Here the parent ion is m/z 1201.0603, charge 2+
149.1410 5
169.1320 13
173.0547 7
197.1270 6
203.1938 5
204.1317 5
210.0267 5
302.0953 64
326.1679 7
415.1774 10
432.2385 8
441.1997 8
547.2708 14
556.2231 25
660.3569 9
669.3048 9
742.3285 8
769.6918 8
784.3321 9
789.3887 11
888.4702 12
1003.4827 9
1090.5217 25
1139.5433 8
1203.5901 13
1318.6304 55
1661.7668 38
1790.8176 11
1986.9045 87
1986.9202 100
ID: DGELPVEDDIDLSDVELDDLGK [0.99]
Modified residues: none; Formula: C101H161N23O44; Mass error: -0.3 ppm; Bond coverage: 15 of 21; Protein match: Protein disulfide-isomerase A6 (PDIA6, Q15084); Location: 416-437; Measured neutral mass: 2400.106 Da
Ions assigned:
149.1410 5 none
169.1320 13 int PV-CO
173.0547 7 b2+
197.1270 6 int PV
203.1938 5 none
204.1317 5 y2+
210.0267 5 none
302.0953 64 b3+
326.1679 7 int PVE
415.1774 10 b4+
432.2385 8 y4+
441.1997 8 none
547.2708 14 y5+
556.2231 25 int PVEDD
660.3569 9 y6+
669.3048 9 int PVEDDI
742.3285 8 none
769.6918 8 none
784.3321 9 none
789.3887 11 y7+
888.4702 12 y8+
1003.4827 9 y9+
1090.5217 25 y10+
1139.5433 8 none
1203.5901 13 y11+
1318.6304 55 y12+
1661.7668 38 y15+
1790.8176 11 y16+
1986.9045 87 none
1986.9202 100 y18+

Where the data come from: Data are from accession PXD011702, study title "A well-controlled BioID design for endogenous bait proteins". The sample is from Homo sapiens. The sample: strain: HCT116; material: cells; treatment: doxorubicin and biotin; dose: doxorubicin 1 µM; biotin 50 µM; time: 24 h; medium: McCoy's 5A with dialyzed FBS; extract: streptavidin enrichment of biotinylated proteins. Digested with trypsin. Instrument = Q Exactive. Fragment peaks have been charge-reduced to 1+ wherever their charge could be determined.